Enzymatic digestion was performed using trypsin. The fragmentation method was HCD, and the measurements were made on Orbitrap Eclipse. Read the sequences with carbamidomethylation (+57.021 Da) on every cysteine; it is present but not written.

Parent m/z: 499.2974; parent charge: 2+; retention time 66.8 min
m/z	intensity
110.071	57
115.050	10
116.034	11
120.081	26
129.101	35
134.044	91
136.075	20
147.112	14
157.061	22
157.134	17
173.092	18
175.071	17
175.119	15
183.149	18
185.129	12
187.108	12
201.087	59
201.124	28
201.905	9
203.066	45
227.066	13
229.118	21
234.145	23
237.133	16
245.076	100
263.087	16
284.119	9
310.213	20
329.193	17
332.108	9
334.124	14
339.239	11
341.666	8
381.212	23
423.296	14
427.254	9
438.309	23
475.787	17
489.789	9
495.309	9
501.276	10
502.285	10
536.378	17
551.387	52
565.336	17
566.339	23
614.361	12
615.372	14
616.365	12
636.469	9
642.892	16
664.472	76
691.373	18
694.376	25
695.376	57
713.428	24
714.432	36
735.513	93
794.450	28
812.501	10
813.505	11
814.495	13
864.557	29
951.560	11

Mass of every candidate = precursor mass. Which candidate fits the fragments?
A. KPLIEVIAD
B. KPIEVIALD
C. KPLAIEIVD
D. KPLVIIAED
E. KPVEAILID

Answer: D

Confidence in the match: 99%
Peak identities: {"y1-H2O": 116.03, "y1": 134.04, "y2-H2O": 245.08, "y2": 263.09, "internal PLV": 310.21, "y3": 334.12, "b3": 339.24, "internal PLVI": 423.30, "internal IIAE": 427.25, "b4": 438.31, "internal PLVII": 536.38, "b5": 551.39, "b6": 664.47, "b7": 735.51, "b8": 864.56}